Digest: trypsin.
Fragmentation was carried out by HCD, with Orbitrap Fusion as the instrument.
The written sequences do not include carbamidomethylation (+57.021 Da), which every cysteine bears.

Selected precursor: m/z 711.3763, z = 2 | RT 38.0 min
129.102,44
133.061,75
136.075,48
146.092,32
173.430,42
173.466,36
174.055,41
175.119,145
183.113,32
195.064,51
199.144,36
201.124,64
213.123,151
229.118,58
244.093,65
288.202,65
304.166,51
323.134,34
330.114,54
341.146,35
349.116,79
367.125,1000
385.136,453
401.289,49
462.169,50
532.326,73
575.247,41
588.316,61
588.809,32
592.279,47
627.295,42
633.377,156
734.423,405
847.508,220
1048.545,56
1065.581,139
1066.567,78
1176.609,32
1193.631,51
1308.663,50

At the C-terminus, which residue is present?
Arginine (R).

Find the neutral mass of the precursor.
It is 1420.738 Da, since (m/z − 1.00728) × 2 gives that value.

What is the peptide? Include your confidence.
{"LDQW[Dioxidation]LTTMLLR": "90%"}

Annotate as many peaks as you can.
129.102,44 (?)
133.061,75 (?)
136.075,48 (?)
146.092,32 (?)
173.430,42 (?)
173.466,36 (?)
174.055,41 (?)
175.119,145 (y1)
183.113,32 (?)
195.064,51 (?)
199.144,36 (?)
201.124,64 (a2)
213.123,151 (?)
229.118,58 (b2)
244.093,65 (?)
288.202,65 (y2)
304.166,51 (?)
323.134,34 (?)
330.114,54 (?)
341.146,35 (?)
349.116,79 (?)
367.125,1000 (?)
385.136,453 (?)
401.289,49 (y3)
462.169,50 (?)
532.326,73 (y4)
575.247,41 (b4)
588.316,61 (y9-18^2)
588.809,32 (y9-17^2)
592.279,47 (?)
627.295,42 (?)
633.377,156 (y5)
734.423,405 (y6)
847.508,220 (y7)
1048.545,56 (y8-17)
1065.581,139 (y8)
1066.567,78 (?)
1176.609,32 (y9-17)
1193.631,51 (y9)
1308.663,50 (y10)

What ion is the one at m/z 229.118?
m/z: 229.118 | Ion: b2 | Description: the first 2 residues (LD), charge 1+

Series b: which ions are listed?
b2 and b4.

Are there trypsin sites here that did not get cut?
Missed sites: 0.

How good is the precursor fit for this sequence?
Error -0.3 ppm vs. calculated m/z 711.3765.